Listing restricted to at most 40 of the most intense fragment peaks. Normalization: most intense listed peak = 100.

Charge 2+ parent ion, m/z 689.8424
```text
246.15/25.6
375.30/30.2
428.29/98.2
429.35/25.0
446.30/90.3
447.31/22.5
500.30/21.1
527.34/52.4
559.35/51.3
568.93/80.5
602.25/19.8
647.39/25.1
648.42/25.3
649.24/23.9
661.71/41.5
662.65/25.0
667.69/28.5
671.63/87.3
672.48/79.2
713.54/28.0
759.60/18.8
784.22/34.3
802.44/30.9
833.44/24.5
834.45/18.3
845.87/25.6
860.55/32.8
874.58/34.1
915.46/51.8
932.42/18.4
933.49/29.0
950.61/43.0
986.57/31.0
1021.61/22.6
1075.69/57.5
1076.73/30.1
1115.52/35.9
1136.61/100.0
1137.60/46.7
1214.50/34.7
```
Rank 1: [Acetyl]-SLDM[Oxidation]DSIIAEVK - 50% / something unlisted - 50%
Peak annotations: 246.15 = y2 | 375.30 = y3 | 446.30 = y4 | 447.31 = y4 isotope | 559.35 = y5 | 568.93 = y10^2 | 602.25 = b5-H2O | 672.48 = y6 | 759.60 = y7 | 874.58 = y8 | 915.46 = b8-H2O | 933.49 = b8 | 1021.61 = y9 | 1115.52 = b10-H2O | 1136.61 = y10 | 1137.60 = y10 isotope

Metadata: Species sampled: Homo sapiens. Sample details: strain: MCF-7; material: cells; extract: immunoprecipitate, in-gel trypsin digest. Protease used: trypsin. Fragment masses are of low resolution, good to about 0.5 m/z.